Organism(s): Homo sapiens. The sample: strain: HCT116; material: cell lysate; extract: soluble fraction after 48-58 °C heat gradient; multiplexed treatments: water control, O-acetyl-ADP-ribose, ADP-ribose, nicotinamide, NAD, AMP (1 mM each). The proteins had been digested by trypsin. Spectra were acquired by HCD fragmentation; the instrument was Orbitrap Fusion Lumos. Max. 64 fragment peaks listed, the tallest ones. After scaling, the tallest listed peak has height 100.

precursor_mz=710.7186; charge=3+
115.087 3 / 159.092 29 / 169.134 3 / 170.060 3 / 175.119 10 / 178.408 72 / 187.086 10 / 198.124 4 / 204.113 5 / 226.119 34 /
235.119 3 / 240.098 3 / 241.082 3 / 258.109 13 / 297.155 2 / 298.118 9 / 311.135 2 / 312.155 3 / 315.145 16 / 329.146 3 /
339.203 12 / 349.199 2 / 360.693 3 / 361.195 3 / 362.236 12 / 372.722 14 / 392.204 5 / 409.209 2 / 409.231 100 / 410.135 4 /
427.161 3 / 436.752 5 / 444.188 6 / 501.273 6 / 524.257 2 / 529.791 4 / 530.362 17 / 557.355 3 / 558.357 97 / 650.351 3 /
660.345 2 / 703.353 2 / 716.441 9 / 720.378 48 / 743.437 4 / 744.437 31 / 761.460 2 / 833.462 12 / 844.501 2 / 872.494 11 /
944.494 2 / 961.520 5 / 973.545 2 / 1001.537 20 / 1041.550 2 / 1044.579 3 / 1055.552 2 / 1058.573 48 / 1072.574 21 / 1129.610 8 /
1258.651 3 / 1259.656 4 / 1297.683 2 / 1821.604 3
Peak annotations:
175.119 y1+ +R
409.231 y3+ +PH
524.257 y4+ +D
720.378 y6+ +PV
360.693 y6++
833.462 y7+ +L
961.520 y8+ +Q
1058.573 y9+ +P
529.791 y9++
1129.610 y10+ +A
1258.651 y11+ +E
362.236 b1+ +(+304.21)-G
558.357 b3+ +PV
744.437 b4+ +W
872.494 b5+ +Q
1001.537 b6+ +E
1072.574 b7+ +A
1297.683 b9+ +PQ
392.204 y3-NH3+
703.353 y6-NH3+
944.494 y8-NH3+
1041.550 y9-NH3+
1055.552 b7-NH3+
530.362 a3+
716.441 a4+
844.501 a5+
973.545 a6+
1044.579 a7+
198.124 int(PQ-CO)
226.119 int(PQ)
235.119 int(PH)
240.098 int(QE-H2O)
258.109 int(QE)
297.155 int(APQ)
311.135 int(QEA-H2O)
312.155 int(PVD)
315.145 int(WQ)
329.146 int(QEA)
339.203 int(PQL)
409.209 int(PVDP)
444.188 int(WQE)
650.351 int(PQLPVD)
159.092 imm W
1259.656 y11+ 13C
Interpretation: (+304.21)-GPVWQEAPQLPVDPHR
Conf.: 99%
Modified residues: a TMTpro tag on the N-terminus | Formula: C91[13C]7H149N25[15N]2O26 | Calculated mass: 2129.1343 Da | Bond coverage: 12 of 15 | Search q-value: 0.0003 | From protein: ATP-dependent RNA helicase DHX30 (DHX30, Q7L2E3) | Organism: Homo sapiens | Observed mass: 2129.134 Da | Order not shown by the fragments: P2-V3, P11-V12, P14-H15